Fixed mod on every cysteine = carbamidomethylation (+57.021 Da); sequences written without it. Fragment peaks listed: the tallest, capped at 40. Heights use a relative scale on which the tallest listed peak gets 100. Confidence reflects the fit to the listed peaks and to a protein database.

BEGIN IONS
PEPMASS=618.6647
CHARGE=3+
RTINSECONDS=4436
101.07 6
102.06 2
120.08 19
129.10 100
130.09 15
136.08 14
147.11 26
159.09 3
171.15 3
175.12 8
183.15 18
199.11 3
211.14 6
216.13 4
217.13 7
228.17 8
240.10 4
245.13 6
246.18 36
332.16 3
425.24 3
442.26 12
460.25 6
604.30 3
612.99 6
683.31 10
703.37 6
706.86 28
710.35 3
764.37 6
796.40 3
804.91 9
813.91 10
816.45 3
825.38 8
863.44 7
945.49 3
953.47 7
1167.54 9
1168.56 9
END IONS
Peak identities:
m/z 147.11: y1
m/z 246.18: y2
m/z 710.35: y5
m/z 825.38: y6
m/z 953.47: y7
m/z 706.86: y11^2+
m/z 764.37: y12^2+
m/z 813.91: y13^2+
m/z 863.44: y14^2+
m/z 228.17: b2
m/z 442.26: b4
m/z 804.91: b13^2+
m/z 129.10: y1-H2O
m/z 130.09: y1-NH3
m/z 211.14: b2-NH3
m/z 425.24: b4-NH3
m/z 796.40: b13-NH3^2+
m/z 612.99: prec-NH3^3+
m/z 216.13: int. SK
m/z 217.13: int. PF-CO
m/z 245.13: int. PF
m/z 332.16: int. PFS
m/z 460.25: int. PFSK
m/z 703.37: int. PFSKKD
m/z 120.08: imm(F)
m/z 136.08: imm(Y)
m/z 159.09: imm(W)
Suggested sequence: KVVDPFSKKDWYDVK (high)
Modifications: none | Elemental formula: C88H132N20O24 | Calculated mass: 1852.9723 Da | Share of listed intensity explained: 82% | Cleavages seen: 9 of 14 | Organism: Homo sapiens

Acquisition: Organism of origin: Homo sapiens. Conditions of this sample: material: peripheral blood mononuclear cells; treatment: inflammatory stimulation plus dexamethasone; extract: cytoplasmic proteins. The proteins had been digested by trypsin. The method of fragmentation was HCD.